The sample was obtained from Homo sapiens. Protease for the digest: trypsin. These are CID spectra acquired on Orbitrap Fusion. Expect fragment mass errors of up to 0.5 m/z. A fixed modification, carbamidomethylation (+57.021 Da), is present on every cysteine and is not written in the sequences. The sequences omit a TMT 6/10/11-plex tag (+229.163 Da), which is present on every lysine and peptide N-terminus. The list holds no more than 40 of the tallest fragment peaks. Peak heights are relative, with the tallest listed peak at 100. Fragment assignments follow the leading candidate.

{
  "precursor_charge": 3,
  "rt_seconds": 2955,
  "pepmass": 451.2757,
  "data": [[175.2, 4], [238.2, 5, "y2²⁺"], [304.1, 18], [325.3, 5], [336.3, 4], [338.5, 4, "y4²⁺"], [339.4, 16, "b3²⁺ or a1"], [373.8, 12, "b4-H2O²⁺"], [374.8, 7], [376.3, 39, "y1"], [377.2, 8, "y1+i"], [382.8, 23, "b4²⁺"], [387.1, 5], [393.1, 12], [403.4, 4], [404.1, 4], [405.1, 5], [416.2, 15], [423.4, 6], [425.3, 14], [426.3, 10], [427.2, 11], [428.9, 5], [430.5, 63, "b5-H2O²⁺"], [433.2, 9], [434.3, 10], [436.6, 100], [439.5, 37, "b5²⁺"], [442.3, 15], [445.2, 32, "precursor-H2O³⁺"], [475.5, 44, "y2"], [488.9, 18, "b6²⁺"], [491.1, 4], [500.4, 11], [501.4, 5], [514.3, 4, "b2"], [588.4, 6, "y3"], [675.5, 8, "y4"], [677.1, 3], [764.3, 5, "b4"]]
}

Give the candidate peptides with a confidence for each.
HFYSLVK
Chance of being right: 0.99
Runners-up: -

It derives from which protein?
2-oxoadipate dehydrogenase complex component E1 (DHTKD1, Q96HY7), residues 812 to 818.